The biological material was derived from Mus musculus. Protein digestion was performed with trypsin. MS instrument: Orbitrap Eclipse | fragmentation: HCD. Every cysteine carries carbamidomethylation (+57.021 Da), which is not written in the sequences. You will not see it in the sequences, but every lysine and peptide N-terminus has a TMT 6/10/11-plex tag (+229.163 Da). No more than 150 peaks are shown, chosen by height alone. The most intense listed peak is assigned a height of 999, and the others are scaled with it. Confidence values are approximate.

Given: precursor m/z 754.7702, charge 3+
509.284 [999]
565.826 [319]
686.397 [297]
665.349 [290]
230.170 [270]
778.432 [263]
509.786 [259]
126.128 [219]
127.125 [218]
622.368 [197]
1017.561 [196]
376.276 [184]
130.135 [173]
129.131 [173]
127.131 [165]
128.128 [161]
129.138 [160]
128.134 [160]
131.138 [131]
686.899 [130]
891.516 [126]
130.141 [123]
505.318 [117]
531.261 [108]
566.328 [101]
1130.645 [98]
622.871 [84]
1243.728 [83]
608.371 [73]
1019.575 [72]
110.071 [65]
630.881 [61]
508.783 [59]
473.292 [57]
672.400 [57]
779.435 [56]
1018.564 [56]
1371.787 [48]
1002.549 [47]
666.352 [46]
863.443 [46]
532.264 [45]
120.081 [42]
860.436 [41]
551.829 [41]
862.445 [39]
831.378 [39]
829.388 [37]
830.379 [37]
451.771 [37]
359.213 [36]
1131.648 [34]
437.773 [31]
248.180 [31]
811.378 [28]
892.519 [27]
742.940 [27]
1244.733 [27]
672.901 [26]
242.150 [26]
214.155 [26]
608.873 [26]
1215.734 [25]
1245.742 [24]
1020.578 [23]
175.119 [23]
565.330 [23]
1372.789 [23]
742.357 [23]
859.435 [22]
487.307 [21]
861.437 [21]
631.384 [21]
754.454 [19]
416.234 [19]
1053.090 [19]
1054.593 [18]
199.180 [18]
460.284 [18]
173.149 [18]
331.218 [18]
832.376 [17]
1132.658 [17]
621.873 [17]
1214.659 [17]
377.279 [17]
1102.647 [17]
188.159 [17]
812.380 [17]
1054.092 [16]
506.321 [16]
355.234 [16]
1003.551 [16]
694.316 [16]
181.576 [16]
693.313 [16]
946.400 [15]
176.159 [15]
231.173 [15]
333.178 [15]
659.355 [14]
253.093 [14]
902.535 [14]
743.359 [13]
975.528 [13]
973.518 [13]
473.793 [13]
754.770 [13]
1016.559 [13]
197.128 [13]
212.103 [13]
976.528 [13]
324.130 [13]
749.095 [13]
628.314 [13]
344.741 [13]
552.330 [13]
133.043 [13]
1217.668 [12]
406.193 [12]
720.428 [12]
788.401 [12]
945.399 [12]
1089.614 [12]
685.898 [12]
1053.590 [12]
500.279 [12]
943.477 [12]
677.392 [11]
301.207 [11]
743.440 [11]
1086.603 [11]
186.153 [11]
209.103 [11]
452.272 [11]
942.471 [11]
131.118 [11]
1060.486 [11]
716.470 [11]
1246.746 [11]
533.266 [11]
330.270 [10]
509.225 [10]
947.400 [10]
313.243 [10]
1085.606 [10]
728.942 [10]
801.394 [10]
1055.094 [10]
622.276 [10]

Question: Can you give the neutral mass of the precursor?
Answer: Result 2261.289 Da; calc: (m/z − 1.00728) × 3.

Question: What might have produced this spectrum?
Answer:
1. EKGEDLIQILCEK (confidence 99%)

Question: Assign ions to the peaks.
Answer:
tag reporter: 126.128
tag reporter: 127.125
tag reporter: 127.131
tag reporter: 128.128
tag reporter: 128.134
tag reporter: 129.131
tag reporter: 129.138
tag reporter: 130.135
tag reporter: 130.141
tag reporter: 131.138
imm(C(cam)): 133.043
internal IQ-CO: 214.155
tag ion: 230.170
tag ion isotope: 231.173
internal IQ: 242.150
a1: 331.218
y3++: 333.178
internal LIQ: 355.234
b1: 359.213
y1: 376.276
y1 isotope: 377.279
b4++: 451.771
b4++ isotope: 452.272
y2-H2O: 487.307
b5-H2O++: 500.279
y2: 505.318
y2 isotope: 506.321
b5++: 509.284
b5++ isotope: 509.786
b6++: 565.826
b6++ isotope: 566.328
b7++: 622.368
b7++ isotope: 622.871
internal KGED: 659.355
y3: 665.349
y3 isotope: 666.352
b8-H2O++: 677.392
b8++: 686.397
b8++ isotope: 686.899
b2: 716.470
b9++: 742.940
b9++ isotope: 743.440
parent-NH3+++: 749.095
parent+++: 754.770
y4: 778.432
y4 isotope: 779.435
y5: 891.516
y5 isotope: 892.519
b4: 902.535
y6-NH3: 1002.549
y6-NH3 isotope: 1003.551
b5: 1017.561
b5 isotope: 1018.564
y6: 1019.575
y6 isotope: 1020.578
a6: 1102.647
b6: 1130.645
parent++: 1131.648
a7: 1215.734
b7: 1243.728
b7 isotope: 1244.733
b7 2nd isotope: 1245.742
b7 3rd isotope: 1246.746
b8: 1371.787
b8 isotope: 1372.789
Probably mixed in: ADDPNSIFLIDHAWTCR, charge 3, m/z 754.04; its peaks: y1 175.119, b2 416.234, b3 531.261, y4 622.276, b4 628.314, y5 693.313, b5 742.357, b6 829.388, b7 942.471, y7 945.399